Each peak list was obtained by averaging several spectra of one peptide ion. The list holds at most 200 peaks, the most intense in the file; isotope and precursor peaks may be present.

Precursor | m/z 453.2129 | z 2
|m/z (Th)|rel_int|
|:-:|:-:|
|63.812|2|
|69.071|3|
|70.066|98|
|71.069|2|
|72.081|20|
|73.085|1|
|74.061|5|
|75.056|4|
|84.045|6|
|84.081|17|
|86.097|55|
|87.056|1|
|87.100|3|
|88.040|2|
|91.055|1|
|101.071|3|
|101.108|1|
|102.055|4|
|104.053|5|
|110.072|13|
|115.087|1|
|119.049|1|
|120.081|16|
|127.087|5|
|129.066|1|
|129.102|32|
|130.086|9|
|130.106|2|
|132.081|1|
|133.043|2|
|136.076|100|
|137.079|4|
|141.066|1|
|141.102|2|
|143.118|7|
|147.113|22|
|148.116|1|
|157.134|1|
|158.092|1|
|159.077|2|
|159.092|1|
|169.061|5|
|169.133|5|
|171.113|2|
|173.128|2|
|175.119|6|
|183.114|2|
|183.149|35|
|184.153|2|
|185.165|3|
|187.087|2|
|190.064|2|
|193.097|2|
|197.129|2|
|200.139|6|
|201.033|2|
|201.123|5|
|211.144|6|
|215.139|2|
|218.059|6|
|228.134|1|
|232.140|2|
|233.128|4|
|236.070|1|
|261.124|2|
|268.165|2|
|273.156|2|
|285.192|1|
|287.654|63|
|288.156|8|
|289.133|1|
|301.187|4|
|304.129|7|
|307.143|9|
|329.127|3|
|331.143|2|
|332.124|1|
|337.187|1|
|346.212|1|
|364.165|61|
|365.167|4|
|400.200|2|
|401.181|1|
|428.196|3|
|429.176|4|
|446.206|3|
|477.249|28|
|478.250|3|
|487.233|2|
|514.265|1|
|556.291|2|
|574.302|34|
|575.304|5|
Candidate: Q(pyro)GYPIGC(cam)K
ID confidence: 99%
Modifications: cyclisation to pyroglutamate on Q1 and carbamidomethylation on C7 | Molecular formula: C40H60N10O12S | Intensity explained: 81% | Bond coverage: 6 of 7 | Protein match: Large ribosomal subunit protein uL5 (rplE, P62399) | Residues: 81-88 | Species: Escherichia coli | Order not fixed by the main ion series: Q1-G2
Labelled peaks: y1 147.113, y2 307.143, y3 364.165, y4 477.249, y5 574.302, y5²⁺ 287.654, b2 169.061, b3 332.124, b4 429.176, y1-H2O 129.102, y1-NH3 130.086, y2-H2O 289.133, a1 84.045, a2 141.066, a3 304.129, a4 401.181, int. IG-CO 143.118, int. IG 171.113, int. PI-CO 183.149, int. GC(cam)-CO 190.064, int. PI 211.144, int. GC(cam) 218.059, int. YP-CO 233.128, int. YP 261.124, int. PIG 268.165, int. IGC(cam) 331.143, int. PIGC(cam) 428.196, Imm-P 70.066, Imm-K-NH3 84.081, Imm-L/I 86.097, Imm-K 101.108, Imm-C(cam) 133.043, Imm-Y 136.076, Imm-P isotope 71.069, Imm-L/I isotope 87.100, y1-H2O isotope 130.106, Imm-Y isotope 137.079, y1 isotope 148.116, int. PI-CO isotope 184.153, y5²⁺ isotope 288.156, y3 isotope 365.167, y4 isotope 478.250, y5 isotope 575.304

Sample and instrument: The biological material was derived from Escherichia coli. Fragmented using HCD.